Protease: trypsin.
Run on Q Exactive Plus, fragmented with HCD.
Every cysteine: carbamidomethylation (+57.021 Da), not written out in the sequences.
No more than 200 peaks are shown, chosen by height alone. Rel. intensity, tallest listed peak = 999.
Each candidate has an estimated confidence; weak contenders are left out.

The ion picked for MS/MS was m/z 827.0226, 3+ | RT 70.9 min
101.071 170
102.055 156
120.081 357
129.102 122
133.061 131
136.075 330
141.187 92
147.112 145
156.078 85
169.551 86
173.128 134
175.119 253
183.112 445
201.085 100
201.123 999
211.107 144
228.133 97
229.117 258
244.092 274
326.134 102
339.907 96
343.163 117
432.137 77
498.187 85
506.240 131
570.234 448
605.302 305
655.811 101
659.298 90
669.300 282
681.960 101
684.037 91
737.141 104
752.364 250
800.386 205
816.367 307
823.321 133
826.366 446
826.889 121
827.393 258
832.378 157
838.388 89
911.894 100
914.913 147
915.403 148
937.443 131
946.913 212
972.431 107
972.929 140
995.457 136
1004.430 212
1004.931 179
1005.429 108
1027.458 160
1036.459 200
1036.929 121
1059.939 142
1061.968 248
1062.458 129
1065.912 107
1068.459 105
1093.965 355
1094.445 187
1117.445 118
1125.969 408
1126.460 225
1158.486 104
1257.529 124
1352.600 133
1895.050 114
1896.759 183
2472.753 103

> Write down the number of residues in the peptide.
20 amino acid residues.

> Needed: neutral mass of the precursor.
2478.046 Da [(m/z − 1.00728) × 3].

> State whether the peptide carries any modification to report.
Yep: oxidation on M18 and oxidation on M19.

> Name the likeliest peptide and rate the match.
* EVDQDNDGRIDYNEFVTM(+15.99)M(+15.99)R (prob. 99%)

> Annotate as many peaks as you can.
y(1) +R	175.119
y(4) +TM(+15.99)M(+15.99)	570.234
y(5) +V	669.300
y(6) +F	816.367
y(13)^2	832.378
y(15)^2 +ND	946.913
y(16)^2 +D	1004.430
y(17)^2 +Q	1068.459
y(18)^2 +D	1125.969
b(2) +EV	229.117
b(11)	1257.529
y(4)-CH4SO	506.240
y(5)-CH4SO	605.302
y(8)-CH4SO	995.457
y(15)-CH4SO^2	914.913
y(16)-CH4SO^2	972.431
y(17)-CH4SO^2	1036.459
y(17)-NH3^2	1059.939
y(18)-CH4SO^2	1093.965
y(18)-NH3^2	1117.445
b(2)-H2O	211.107
b(3)-H2O	326.134
a(1)	102.055
a(2)	201.123
int DQ	244.092
imm Q	101.071
imm F	120.081
imm Y	136.075
y(16)-CH4SO^2 M+1	972.929
y(16)^2 M+1	1004.931
y(16)^2 M+2	1005.429

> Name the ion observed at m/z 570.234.
The annotation at m/z 570.234 is y(4), which stands for the last 4 residues (TMMR), charge 1+.